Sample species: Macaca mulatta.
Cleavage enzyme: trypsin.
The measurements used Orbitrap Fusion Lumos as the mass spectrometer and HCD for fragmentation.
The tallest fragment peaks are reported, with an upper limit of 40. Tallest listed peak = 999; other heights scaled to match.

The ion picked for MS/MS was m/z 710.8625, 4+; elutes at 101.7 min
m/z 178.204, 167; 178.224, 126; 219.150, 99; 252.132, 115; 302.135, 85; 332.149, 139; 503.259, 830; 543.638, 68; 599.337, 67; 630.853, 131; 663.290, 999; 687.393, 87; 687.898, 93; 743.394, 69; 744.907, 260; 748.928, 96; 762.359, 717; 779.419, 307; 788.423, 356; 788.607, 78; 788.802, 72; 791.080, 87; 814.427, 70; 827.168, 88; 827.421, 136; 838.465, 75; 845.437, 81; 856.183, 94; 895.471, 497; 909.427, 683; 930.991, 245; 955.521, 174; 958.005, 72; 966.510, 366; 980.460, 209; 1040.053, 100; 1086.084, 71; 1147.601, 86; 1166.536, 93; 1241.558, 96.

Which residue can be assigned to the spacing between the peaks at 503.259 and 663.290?
They sit 160.031 apart, and that matches cysteine (C) with carbamidomethylation (residue mass 160.031).

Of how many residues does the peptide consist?
27 amino acid residues.

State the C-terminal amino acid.
That is arginine (R).

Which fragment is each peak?
* 663.290 = y6
* 503.259 = y5
* 762.359 = y7
* 909.427 = y8
* 895.471 = b17^2
* 966.510 = b19^2
* 788.423 = b15^2
* 779.419 = b15-H2O^2
* 744.907 = b14^2
* 930.991 = b18^2
* 980.460 = y9
* 332.149 = y6^2
* 630.853 = b12^2
* 252.132 = y5^2
* 1040.053 = b20^2
* 687.898 = b13^2 iso1
* 1166.536 = y11
* 687.393 = b13^2
* 302.135 = internal DSV
* 958.005 = b19-NH3^2
* 743.394 = b7
* 599.337 = b5

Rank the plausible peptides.
LEKEVGSPHGIILDSVDAAFVC[+57.0215]PGSSR [0.99]